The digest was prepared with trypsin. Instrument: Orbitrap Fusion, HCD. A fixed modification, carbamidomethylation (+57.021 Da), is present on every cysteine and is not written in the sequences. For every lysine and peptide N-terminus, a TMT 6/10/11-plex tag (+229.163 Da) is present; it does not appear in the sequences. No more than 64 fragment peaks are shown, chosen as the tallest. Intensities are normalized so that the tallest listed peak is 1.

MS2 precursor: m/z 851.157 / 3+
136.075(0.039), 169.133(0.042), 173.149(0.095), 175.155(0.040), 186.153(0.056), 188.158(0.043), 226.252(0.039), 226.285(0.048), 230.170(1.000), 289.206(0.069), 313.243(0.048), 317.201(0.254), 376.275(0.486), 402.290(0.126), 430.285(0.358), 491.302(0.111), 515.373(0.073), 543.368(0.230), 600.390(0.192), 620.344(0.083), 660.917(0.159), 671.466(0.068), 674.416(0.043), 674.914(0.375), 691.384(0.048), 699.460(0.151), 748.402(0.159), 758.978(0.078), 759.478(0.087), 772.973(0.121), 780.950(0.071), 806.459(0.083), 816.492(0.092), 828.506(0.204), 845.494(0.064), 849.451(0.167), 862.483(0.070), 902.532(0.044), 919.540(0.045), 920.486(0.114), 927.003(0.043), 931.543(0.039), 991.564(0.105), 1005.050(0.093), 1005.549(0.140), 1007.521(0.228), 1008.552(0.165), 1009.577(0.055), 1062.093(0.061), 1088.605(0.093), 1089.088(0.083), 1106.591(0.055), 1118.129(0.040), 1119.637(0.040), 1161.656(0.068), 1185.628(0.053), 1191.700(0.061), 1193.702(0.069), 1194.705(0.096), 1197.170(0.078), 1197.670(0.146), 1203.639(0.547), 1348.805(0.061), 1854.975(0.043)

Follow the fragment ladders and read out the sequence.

The precursor appears at m/z 851.157 with charge 3+; its neutral mass is 2550.449 Da.

y series, reading in from the C-terminus, initial value water plus a proton (19.018):
y1 376.275: +357.257 = K(+229.16)
y2 491.302: +115.027 = D
y3 620.344: +129.042 = E
y4 691.384: +71.040 = A
y5 748.402: +57.018 = G
y6 849.451: +101.049 = T
y7 920.486: +71.035 = A
y8 1007.521: +87.035 = S
y9 1106.591: +99.070 = V
y10 1203.639: +97.048 = P
End of the y ladder to MH+: 1347.82 = residues not identified by this step

The b ions, taken from the N-terminus, build up from a proton (1.007):
b1 317.201: +316.194 = S with the terminal +229.16
b2 430.285: +113.084 = L/I
b3 543.368: +113.083 = L/I
b4 600.390: +57.022 = G
b5 699.460: +99.070 = V
b6 828.506: +129.046 = E
b7 991.564: +163.058 = Y

Given the precursor mass, the b ion at 991.564 and the y ion at 1203.639 break bonds that are 357.26 apart: K(+229.16)

The peptide matched here is SLIGVEYKPVSATGAEDK; its mass is calculated as 2550.451 Da. Note that the steps do not separate L from I.

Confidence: 0.99
Interpreted peaks: 230.170 (cleaved tag) | 1203.639 (y10) | 376.275 (y1) | 674.914 (b8++) | 430.285 (b2) | 317.201 (b1) | 543.368 (b3) | 1007.521 (y8) | 828.506 (b6) | 600.390 (b4) | 849.451 (y6) | 748.402 (y5) | 699.460 (b5) | 1005.549 (y15++ iso1) | 402.290 (a2) | 772.973 (b10++) | 920.486 (y7) | 491.302 (y2) | 991.564 (b7) | 1005.050 (y15++) | 1088.605 (b17++) | 816.492 (b11++) | 620.344 (y3) | 515.373 (a3) | 780.950 (y11++) | 862.483 (y12++) | 289.206 (a1) | 671.466 (a5) | 1106.591 (y9) | 1185.628 (y10-H2O) | 691.384 (y4) | 902.532 (b13++) | 927.003 (y13++) | 1118.129 (y17++) | 136.075 (immonium Y)